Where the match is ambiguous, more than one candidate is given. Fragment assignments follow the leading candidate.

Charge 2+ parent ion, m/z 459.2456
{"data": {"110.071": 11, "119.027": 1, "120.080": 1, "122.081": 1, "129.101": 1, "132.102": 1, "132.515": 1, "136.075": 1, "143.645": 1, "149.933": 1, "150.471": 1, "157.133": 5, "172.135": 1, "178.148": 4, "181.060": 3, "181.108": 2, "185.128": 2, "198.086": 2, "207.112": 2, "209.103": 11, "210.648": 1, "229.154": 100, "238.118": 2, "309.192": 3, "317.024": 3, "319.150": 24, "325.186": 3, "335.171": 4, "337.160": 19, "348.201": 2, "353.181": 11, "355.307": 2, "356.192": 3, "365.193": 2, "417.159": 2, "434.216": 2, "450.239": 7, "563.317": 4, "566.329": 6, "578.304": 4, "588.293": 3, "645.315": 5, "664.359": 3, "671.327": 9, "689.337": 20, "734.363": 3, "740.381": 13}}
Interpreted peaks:
| m/z | ion |
|---|---|
| 132.102 | y1 |
| 229.154 | y2 |
| 209.103 | b2 |
| 337.160 | b3 |
| 434.216 | b4 |
| 588.293 | b6 |
| 689.337 | b7 |
| 563.317 | y6-18 |
| 319.150 | b3-18 |
| 671.327 | b7-18 |
| 181.108 | a2 |
| 450.239 | p-18^2+ |
| 353.181 | PPGT internal |
| 110.071 | imm. H |
Match: HAQPPGTPL
Probability: 0.99
Modifications: none
Chemical formula: C41H64N12O12
Theoretical neutral mass: 916.4767 Da
Precursor error: -0.0 ppm
Share of listed intensity explained: 72%
Taxon: Homo sapiens
Neutral mass: 916.477 Da

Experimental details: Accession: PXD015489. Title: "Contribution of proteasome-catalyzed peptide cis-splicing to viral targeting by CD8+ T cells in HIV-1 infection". Sample origin: Homo sapiens. Sample details: strain: CD4.221 HLA-C*03:03 transfectant; material: B cell line cells; treatment: HIV-1 NL4-3 infection; extract: HLA class I-bound peptides (W6/32 immunoprecipitation). No protease step here; the peptides were measured undigested. The data come from Orbitrap Fusion Lumos.